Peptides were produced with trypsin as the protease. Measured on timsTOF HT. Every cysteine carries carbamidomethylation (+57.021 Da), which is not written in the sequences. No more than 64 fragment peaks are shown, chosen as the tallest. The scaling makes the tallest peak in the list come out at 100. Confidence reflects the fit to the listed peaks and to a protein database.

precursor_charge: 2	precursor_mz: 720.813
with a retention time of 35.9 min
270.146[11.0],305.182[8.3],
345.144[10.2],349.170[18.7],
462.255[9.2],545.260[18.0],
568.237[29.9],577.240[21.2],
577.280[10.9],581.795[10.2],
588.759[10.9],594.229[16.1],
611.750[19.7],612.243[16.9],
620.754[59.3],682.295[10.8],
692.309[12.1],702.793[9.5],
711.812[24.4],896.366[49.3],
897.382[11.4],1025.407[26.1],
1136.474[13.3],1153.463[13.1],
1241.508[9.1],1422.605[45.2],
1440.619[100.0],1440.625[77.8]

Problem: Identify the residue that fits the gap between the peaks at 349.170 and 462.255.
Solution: The gap equals 113.085 and corresponds to leucine or isoleucine (L/I), which has a residue mass of 113.084.

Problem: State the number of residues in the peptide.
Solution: 13 residues in total.

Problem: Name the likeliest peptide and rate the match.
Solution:
1. SLSQEGM[Oxidation]DDLDSK (0.99)

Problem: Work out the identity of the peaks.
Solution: 349.170 (y3), 462.255 (y4), 577.280 (y5), 692.309 (y6), 896.366 (y8), 1025.407 (y9), 1153.463 (y10), 577.240 (y10++), 620.754 (y11++), 545.260 (b5), 568.237 (y10-H2O++), 611.750 (y11-H2O++), 612.243 (y11-NH3++), 270.146 (b3-H2O), 711.812 (prec-H2O++), 1440.619 (prec)

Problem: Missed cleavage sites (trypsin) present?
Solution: Missed cleavages: none.

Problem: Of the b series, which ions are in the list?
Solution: b5.

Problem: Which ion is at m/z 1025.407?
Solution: m/z 1025.407: y9, the last 9 residues (EGMDDLDSK), charge 1+.